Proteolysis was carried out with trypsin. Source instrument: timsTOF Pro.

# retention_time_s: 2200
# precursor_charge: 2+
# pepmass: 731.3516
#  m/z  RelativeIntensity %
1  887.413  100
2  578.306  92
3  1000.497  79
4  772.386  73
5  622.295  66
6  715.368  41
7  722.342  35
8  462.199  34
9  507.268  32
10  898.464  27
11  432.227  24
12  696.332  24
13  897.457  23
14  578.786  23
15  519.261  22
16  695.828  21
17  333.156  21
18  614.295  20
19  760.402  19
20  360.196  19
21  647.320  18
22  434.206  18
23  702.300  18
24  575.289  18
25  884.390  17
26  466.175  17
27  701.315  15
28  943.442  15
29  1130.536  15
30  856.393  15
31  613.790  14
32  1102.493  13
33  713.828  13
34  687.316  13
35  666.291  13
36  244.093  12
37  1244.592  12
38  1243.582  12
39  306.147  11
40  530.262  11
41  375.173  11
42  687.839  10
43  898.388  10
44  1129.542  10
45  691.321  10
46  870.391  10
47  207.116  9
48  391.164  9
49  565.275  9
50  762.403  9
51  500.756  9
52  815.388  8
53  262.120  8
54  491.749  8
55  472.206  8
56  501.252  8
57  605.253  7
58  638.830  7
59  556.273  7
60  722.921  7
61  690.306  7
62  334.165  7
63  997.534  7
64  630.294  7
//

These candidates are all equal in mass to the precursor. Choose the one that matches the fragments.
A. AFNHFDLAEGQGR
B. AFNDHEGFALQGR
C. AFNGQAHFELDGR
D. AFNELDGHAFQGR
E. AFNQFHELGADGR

Final answer: D, AFNELDGHAFQGR.

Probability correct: 0.99
Explained peaks: 887.413 -> y8+, 578.306 -> y5+, 1000.497 -> y9+, 772.386 -> y7+, 622.295 -> y11++, 715.368 -> y6+, 722.342 -> parent-H2O++, 462.199 -> b4+, 507.268 -> y4+, 696.332 -> y12++ 13C, 695.828 -> y12++, 333.156 -> b3+, 360.196 -> y3+, 434.206 -> a4+, 575.289 -> b5+, 884.390 -> b8+, 856.393 -> a8+, 1102.493 -> b10+, 687.316 -> y12-NH3++, 244.093 -> int. NE, 1244.592 -> y11+ 13C, 1243.582 -> y11+, 1129.542 -> y10+, 870.391 -> y8-NH3+, 391.164 -> int. FNE, 565.275 -> y10++, 500.756 -> y9++, 262.120 -> int. FN, 491.749 -> y9-H2O++, 472.206 -> int. NELD, 556.273 -> y10-H2O++, 690.306 -> b6+